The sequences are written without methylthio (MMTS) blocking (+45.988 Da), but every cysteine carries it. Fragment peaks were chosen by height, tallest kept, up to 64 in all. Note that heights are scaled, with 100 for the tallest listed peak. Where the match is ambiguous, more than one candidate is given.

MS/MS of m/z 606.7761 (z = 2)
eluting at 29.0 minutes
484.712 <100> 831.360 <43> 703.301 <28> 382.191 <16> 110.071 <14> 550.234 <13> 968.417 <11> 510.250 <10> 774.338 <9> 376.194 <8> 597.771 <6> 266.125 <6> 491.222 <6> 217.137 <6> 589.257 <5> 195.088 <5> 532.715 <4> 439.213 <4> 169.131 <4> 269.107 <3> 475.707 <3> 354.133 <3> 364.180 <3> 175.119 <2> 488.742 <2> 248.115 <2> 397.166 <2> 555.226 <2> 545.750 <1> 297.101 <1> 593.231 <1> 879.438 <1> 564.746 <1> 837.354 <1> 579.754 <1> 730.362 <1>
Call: LMHGAPDDSNR (0.99)
Mods: none
Elemental formula: C48H77N17O18S
Calculated mass: 1211.5353 Da
Error: +1.9 ppm
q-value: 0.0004
Protein: Superoxide dismutase [Cu-Zn] (HPBE_LOCUS20394, A0A183GDQ7)
Location: 96-106
Residues the ladder does not order: P6-D7, S9-N10
Ions assigned:
110.07  H immonium
175.12  y1
195.09  int HG
217.14  a2
266.13  int HGA
269.11  int MH
364.18  b3-H2O
376.19  y3
382.19  b3
397.17  int MHGA
439.21  b4
475.71  y9-H2O^2
484.71  y9^2
491.22  y4
510.25  b5
550.23  y10^2
597.77  parent-H2O^2
703.30  y6
774.34  y7
831.36  y8
837.35  b8
968.42  y9

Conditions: Sample origin: Heligmosomoides polygyrus bakeri. Sample conditions: material: excretory-secretory products; time: L4 stage (6 days post infection). The enzyme used for digestion was trypsin. MS used: LTQ Orbitrap Elite.